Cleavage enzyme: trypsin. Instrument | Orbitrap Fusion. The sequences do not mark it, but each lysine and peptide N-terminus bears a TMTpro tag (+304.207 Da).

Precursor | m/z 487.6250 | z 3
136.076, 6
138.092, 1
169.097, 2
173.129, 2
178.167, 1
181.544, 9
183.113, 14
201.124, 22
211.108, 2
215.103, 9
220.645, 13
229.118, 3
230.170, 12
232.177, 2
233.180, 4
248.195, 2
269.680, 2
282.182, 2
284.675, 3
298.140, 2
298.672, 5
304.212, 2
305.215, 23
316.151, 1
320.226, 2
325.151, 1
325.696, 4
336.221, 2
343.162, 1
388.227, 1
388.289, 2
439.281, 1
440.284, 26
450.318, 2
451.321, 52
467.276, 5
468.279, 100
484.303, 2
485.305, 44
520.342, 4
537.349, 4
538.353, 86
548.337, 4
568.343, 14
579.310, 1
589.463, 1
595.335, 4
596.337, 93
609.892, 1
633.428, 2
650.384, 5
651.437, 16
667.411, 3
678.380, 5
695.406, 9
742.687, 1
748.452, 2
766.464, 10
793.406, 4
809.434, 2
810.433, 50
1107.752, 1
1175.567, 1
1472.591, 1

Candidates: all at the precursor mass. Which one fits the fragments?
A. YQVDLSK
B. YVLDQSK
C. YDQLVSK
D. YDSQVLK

Selected: A, YQVDLSK.

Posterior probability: 99%
Fragment ions:
b1	468.279
b2	596.337
y2	538.353
y1	451.321
b4	810.433
a1	440.284
tag ion	305.215
int(LS)	201.124
y3	651.437
int(LS-H2O)	183.113
a2	568.343
y4	766.464
b3	695.406
int(VD)	215.103
immonium Y	136.076
b3-NH3	678.380
b4-NH3	793.406
y2-H2O	520.342
a3	667.411
int(DL)	229.118
int(DLS-H2O)	298.140
y3-H2O	633.428
int(LS-CO)	173.129
y4-H2O	748.452
y2^2	269.680
int(DLS)	316.151
b2-NH3	579.310
int(QVD)	343.162